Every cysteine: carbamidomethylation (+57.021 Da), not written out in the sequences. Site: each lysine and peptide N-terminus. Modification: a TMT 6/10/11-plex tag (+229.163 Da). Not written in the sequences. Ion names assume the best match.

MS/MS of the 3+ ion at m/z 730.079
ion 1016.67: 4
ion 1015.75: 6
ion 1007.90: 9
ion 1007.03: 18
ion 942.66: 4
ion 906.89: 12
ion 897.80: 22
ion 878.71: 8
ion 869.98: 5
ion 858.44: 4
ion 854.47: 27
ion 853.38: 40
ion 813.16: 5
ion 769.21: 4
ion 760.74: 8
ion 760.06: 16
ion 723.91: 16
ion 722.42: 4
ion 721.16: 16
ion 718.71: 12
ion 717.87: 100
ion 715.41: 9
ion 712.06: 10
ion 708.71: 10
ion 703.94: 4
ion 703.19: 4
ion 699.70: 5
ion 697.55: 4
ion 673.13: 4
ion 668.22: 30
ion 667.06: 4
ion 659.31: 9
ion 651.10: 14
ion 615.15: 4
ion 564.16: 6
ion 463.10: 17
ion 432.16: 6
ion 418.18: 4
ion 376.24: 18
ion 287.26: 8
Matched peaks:
* 376.24 = y1
* 463.10 = y2
* 564.16 = y3
* 651.10 = y4
* 722.42 = y5
* 668.22 = y12++
* 717.87 = y13++
* 853.38 = b6
* 769.21 = b14++
* 906.89 = b17++
* 659.31 = y12-H2O++
* 708.71 = y13-H2O++
* 897.80 = b17-H2O++
* 723.91 = prec-H2O+++
* 854.47 = b6 isotope
Candidate: NLPISVPGPSSSTASTSK
Reliability: confident
Mods: only the fixed ones
Molecular formula: C89[13C]8H164N22[15N]2O32
Calculated mass: 2187.2153 Da
Bonds covered: 7 of 17
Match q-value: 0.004
Protein match: Serine/threonine-protein phosphatase 4 regulatory subunit 4 (Ppp4r4, Q8C0Y0)
Taxon: Mus musculus
Observed mass: 2187.215 Da
Order not fixed by the main ion series: N1-S5, P7-T13

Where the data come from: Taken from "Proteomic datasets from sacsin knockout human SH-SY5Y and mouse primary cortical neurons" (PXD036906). Species: Mus musculus. Digestion enzyme: trypsin. The peptide ions were fragmented by CID. Fragment m/z values are accurate only to about 0.5.